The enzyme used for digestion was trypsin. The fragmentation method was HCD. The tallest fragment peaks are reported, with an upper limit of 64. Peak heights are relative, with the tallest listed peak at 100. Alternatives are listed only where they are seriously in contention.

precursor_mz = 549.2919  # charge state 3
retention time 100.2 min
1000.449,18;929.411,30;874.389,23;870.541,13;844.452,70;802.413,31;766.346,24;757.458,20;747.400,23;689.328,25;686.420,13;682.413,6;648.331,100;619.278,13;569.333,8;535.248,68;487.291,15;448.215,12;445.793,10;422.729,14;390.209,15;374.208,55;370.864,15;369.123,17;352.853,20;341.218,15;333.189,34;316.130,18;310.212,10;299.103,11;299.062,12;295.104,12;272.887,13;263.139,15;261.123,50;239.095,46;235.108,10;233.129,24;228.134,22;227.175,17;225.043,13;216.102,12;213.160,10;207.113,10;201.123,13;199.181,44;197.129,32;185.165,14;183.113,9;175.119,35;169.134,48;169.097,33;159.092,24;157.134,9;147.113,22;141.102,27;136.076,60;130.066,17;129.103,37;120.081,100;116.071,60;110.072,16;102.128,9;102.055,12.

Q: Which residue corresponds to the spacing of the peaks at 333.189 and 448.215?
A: That is a gap of 115.026, so it matches aspartate (D) (residue mass 115.027).

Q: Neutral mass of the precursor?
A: First m/z − 1.00728, then × 3: 1644.854 Da.

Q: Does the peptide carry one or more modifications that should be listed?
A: Nope.

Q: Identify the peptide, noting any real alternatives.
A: WEPYLLPVLSDASR
Certainty: 0.99
Alternative assignments: none in contention

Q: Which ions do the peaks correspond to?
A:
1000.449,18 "unknown";929.411,30 "unknown";874.389,23 "unknown";870.541,13 "unknown";844.452,70 "y8";802.413,31 "b6";766.346,24 "unknown";757.458,20 "unknown";747.400,23 "y7";689.328,25 "b5";686.420,13 "unknown";682.413,6 "unknown";648.331,100 "y6";619.278,13 "unknown";569.333,8 "unknown";535.248,68 "y5";487.291,15 "int. PYLL";448.215,12 "y4";445.793,10 "unknown";422.729,14 "y8²⁺";390.209,15 "unknown";374.208,55 "y7²⁺";370.864,15 "unknown";369.123,17 "unknown";352.853,20 "unknown";341.218,15 "unknown";333.189,34 "y3";316.130,18 "b2";310.212,10 "int. LPV";299.103,11 "unknown";299.062,12 "unknown";295.104,12 "unknown";272.887,13 "unknown";263.139,15 "unknown";261.123,50 "unknown";239.095,46 "unknown";235.108,10 "unknown";233.129,24 "unknown";228.134,22 "unknown";227.175,17 "unknown";225.043,13 "unknown";216.102,12 "unknown";213.160,10 "unknown";207.113,10 "unknown";201.123,13 "unknown";199.181,44 "unknown";197.129,32 "unknown";185.165,14 "unknown";183.113,9 "unknown";175.119,35 "y1";169.134,48 "unknown";169.097,33 "unknown";159.092,24 "imm. W";157.134,9 "unknown";147.113,22 "unknown";141.102,27 "unknown";136.076,60 "imm. Y";130.066,17 "unknown";129.103,37 "unknown";120.081,100 "unknown";116.071,60 "unknown";110.072,16 "unknown";102.128,9 "unknown";102.055,12 "imm. E".

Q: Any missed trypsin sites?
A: It has none.

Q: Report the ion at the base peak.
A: The ion at m/z 648.331 is y6, corresponding to the last 6 residues (LSDASR), charge 1+.

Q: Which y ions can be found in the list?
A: y1, y3, y4, y5, y6, y7 and y8.